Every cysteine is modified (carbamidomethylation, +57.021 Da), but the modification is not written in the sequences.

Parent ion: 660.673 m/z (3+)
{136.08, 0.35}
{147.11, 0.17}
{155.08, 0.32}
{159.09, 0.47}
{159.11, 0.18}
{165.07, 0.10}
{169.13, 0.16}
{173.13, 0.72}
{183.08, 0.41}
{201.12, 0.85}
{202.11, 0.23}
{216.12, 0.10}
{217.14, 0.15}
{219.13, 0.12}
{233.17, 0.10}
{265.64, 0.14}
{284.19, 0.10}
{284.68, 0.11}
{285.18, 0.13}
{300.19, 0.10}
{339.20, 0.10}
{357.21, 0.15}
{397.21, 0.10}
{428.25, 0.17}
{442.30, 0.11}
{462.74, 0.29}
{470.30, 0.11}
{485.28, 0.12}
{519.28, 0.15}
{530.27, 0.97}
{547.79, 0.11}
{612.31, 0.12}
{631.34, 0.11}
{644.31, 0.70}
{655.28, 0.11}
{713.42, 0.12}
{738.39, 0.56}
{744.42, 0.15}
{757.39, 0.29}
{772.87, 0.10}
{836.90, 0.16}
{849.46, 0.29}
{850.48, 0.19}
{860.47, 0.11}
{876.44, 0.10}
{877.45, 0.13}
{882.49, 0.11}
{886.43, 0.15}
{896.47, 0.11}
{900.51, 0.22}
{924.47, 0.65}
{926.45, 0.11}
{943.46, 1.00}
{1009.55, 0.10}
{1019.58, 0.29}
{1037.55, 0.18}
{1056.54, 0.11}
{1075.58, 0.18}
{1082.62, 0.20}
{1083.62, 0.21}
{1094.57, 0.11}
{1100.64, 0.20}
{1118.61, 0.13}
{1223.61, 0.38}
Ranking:
- RPGQGLEWIGEINPSNGR [90%]
Modified residues: none
Elemental formula: C85H134N28O27
Monoisotopic mass: 1978.9973 Da
Matched intensity: 46%
Bonds covered: 7 of 17
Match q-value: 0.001
Neutral mass: 1978.997 Da
Termini: one end was not made by the enzyme
Explained peaks: internal-PG 155.08, Imm-W 159.09, y(5)²⁺ 265.64, b(8)²⁺ 462.74, b(9)²⁺ 519.28, y(5) 530.27, b(10)²⁺ 547.79, b(11)²⁺ 612.31, y(6) 644.31, b(7) 738.39, y(7) 757.39, y(8) 886.43, a(8) 896.47, b(8) 924.47, y(9) 943.46, a(9) 1009.55, b(9) 1037.55, y(10) 1056.54, b(10) 1094.57, b(11) 1223.61

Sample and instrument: Taxonomy: Mus musculus. Protein cleavage by trypsin. Measured on Q Exactive HF (HCD).